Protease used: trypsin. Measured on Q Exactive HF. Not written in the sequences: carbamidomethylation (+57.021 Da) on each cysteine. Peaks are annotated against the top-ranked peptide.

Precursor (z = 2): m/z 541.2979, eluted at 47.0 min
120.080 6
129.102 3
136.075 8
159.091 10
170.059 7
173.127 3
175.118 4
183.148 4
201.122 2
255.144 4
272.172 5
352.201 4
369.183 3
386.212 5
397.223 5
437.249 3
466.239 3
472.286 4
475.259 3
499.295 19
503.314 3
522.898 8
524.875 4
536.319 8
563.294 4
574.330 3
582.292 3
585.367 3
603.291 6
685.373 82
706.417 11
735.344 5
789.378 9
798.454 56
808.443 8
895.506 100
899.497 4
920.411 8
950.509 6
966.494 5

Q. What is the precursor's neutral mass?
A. The neutral mass is 1080.581 Da, from (m/z − 1.00728) × 2.

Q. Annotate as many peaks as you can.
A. 159.09 W immonium | 175.12 y1 | 255.14 y2-NH3 | 272.17 y2 | 369.18 y3-NH3 | 386.21 y3 | 397.22 b3 | 499.30 y4 | 685.37 y5 | 798.45 y6 | 895.51 y7

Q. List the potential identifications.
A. WPLWLNPR (confidence 0.99)

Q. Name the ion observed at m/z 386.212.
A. m/z 386.212 is y3: the last 3 residues (NPR), charge 1+.

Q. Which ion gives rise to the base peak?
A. m/z 895.506 is y7: the last 7 residues (PLWLNPR), charge 1+.

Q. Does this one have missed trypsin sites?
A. Zero missed sites.

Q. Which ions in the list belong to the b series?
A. b3.